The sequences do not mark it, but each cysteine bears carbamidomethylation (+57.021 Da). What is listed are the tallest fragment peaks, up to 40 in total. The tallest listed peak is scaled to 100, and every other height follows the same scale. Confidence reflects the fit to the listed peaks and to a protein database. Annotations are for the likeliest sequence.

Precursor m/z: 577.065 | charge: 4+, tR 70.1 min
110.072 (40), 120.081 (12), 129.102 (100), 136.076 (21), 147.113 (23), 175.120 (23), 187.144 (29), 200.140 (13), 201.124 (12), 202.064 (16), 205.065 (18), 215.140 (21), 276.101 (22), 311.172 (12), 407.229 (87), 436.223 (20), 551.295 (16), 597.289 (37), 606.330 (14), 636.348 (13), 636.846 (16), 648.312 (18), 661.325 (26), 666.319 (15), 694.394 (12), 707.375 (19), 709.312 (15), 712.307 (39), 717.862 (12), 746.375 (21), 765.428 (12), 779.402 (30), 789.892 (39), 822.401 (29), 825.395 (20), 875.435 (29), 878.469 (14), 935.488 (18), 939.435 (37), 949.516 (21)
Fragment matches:
110.072 → immonium H
129.102 → y(1)-H2O
147.113 → y(1)
436.223 → y(4)
606.330 → y(6)
636.348 → b(11)++
636.846 → b(11)++ 13C
707.375 → y(7)
822.401 → y(8)
935.488 → y(9)
Interpretation: IKADKDNHVLHVIDTGIGMTK, 0.90
Modifications: none; Molecular formula: C100H169N29O31S; Calculated monoisotopic mass: 2304.2260 Da; Matched intensity: 29%

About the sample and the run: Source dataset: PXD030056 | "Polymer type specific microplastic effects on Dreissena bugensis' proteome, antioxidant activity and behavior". Source species: Dreissena rostriformis bugensis. Experimental condition: material: digestive gland. Enzyme used for proteolysis: trypsin. Note that the instrument was Q Exactive HF-X.